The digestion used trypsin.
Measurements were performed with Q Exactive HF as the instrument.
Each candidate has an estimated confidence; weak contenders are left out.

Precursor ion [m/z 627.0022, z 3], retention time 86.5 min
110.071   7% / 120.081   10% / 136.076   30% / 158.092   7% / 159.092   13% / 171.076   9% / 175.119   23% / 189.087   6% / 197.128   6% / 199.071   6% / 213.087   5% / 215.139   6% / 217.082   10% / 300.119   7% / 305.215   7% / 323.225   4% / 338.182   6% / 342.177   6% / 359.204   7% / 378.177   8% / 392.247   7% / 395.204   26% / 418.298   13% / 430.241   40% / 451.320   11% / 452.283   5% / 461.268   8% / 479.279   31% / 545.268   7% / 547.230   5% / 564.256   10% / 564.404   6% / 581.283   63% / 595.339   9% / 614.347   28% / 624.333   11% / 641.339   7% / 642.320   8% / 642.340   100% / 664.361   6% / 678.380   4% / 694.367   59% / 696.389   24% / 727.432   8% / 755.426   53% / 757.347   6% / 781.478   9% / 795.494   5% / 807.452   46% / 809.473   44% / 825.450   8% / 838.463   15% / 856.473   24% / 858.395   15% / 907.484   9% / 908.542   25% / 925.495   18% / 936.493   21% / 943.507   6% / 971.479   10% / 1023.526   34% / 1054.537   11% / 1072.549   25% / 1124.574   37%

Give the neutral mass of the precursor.
Taking the proton mass 1.00728 off the m/z and then multiplying by 3 gives 1877.985 Da.

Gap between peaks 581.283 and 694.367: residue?
The spacing of 113.084 matches leucine or isoleucine (L/I), whose residue mass is 113.084.

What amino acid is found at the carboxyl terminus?
Arginine, symbol R.

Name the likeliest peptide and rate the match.
1. (tmtpro)-SSYITSEILWGYR (confidence 99%)

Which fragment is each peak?
m/z 136.076: Imm-Y
m/z 158.092: y1-NH3
m/z 159.092: Imm-W
m/z 171.076: internal TS-H2O
m/z 175.119: y1
m/z 189.087: internal TS
m/z 197.128: internal IT-H2O
m/z 199.071: internal SE-H2O
m/z 215.139: internal IT
m/z 217.082: internal SE
m/z 305.215: cleaved tag
m/z 338.182: y2
m/z 378.177: y3-NH3
m/z 392.247: b1
m/z 395.204: y3
m/z 461.268: b2-H2O
m/z 479.279: b2
m/z 564.256: y4-NH3
m/z 581.283: y4
m/z 614.347: a3
m/z 624.333: b3-H2O
m/z 642.340: b3
m/z 694.367: y5
m/z 727.432: a4
m/z 755.426: b4
m/z 807.452: y6
m/z 838.463: b5-H2O
m/z 856.473: b5
m/z 925.495: b6-H2O
m/z 936.493: y7
m/z 943.507: b6
m/z 1023.526: y8
m/z 1054.537: b7-H2O
m/z 1072.549: b7
m/z 1124.574: y9

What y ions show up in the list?
y1, y2, y3, y4, y5, y6, y7, y8 and y9.

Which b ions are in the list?
b1, b2, b3, b4, b5, b6 and b7.